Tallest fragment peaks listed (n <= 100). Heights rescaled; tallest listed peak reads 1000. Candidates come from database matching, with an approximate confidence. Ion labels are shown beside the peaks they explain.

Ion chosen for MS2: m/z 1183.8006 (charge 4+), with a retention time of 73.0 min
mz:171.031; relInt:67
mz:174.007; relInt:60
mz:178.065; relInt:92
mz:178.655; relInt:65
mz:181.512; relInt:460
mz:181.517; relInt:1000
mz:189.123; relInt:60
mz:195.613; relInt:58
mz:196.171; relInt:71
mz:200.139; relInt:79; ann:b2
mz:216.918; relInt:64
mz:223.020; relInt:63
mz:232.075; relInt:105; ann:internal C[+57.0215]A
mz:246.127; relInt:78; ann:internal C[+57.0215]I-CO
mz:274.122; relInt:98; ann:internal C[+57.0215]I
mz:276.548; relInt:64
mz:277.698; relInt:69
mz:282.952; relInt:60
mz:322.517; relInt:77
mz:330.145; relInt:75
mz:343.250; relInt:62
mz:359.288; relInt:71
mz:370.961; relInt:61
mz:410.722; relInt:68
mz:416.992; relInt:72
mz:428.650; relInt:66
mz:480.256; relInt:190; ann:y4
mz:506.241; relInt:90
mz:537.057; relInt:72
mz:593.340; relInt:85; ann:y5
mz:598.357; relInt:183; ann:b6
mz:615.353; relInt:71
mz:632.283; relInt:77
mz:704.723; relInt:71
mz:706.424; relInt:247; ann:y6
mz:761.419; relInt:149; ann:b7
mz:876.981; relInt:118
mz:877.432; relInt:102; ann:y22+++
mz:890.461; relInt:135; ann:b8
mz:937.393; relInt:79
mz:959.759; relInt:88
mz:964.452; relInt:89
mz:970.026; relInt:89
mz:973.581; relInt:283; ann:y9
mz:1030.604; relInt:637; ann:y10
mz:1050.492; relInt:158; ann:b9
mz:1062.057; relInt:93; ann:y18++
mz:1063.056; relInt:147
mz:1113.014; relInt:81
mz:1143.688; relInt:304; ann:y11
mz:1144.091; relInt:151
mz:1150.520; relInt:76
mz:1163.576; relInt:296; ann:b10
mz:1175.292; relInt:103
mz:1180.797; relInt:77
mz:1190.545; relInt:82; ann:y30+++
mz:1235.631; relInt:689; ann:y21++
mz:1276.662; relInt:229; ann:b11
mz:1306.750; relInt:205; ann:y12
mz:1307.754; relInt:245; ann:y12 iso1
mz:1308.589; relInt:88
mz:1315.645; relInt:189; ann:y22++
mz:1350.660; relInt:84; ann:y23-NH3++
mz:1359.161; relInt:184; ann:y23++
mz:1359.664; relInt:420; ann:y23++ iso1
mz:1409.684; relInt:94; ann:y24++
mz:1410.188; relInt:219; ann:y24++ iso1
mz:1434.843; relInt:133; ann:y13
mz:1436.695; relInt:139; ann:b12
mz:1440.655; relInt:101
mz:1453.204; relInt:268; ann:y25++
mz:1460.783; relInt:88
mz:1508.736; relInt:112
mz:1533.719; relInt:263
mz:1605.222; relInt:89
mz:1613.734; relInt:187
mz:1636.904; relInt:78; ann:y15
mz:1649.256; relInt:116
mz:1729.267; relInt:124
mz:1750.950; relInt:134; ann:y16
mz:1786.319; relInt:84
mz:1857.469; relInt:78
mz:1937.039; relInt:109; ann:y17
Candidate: AKLDGLYEC[+57.0215]ILC[+57.0215]AC[+57.0215]C[+57.0215]STSC[+57.0215]PSYWWNSDKYLGPAVLLAAYR [confident]
Error: +0.1 ppm
Share of listed intensity explained: 55%
Bonds covered: 25 of 39
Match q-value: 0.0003
Source protein: Succinate dehydrogenase [ubiquinone] iron-sulfur subunit, mitochondrial (CHLRE_06g264200v5, A8HX04)
Organism: Chlamydomonas reinhardtii

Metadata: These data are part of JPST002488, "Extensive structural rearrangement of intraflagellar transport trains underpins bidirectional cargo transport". This one is from Chlamydomonas reinhardtii. Experimental condition: strain: CC-4422 (dhc1b-3, mt+); genotype: dhc1b-3 temperature-sensitive dynein-2 heavy chain mutant; material: cilia; treatment: 34 °C for 10 hours, in situ DSSO cross-linking; medium: Tris-acetate-phosphate (TAP); extract: DSSO cross-linked peptides, size exclusion chromatography fraction; fraction: SEC B2. Digestion protease: trypsin. Recorded on Orbitrap Eclipse.